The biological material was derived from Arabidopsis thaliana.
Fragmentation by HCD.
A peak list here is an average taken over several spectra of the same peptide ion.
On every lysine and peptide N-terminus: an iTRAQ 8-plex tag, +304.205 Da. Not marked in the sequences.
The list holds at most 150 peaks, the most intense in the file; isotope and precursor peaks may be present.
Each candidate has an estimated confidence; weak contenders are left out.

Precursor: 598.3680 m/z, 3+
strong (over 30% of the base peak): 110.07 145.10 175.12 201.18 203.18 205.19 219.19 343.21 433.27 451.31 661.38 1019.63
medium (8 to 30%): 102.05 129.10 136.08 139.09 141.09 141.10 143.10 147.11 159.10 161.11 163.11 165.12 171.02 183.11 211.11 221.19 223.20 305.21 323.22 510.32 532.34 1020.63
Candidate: QVEIPFKPAR - 99%
PTMs: only the fixed ones; Theoretical neutral mass: 1792.0821 Da
Peak identities:
| m/z | ion |
|---|---|
| 102.05 | imm. E |
| 175.12 | y1 |
| 305.21 | tag ion |
| 343.21 | y3 |
| 433.27 | b1 |
| 510.32 | y6(2+) |
| 532.34 | b2 |
| 661.38 | b3 |
| 1019.63 | y6 |
| 1020.63 | y6 13C |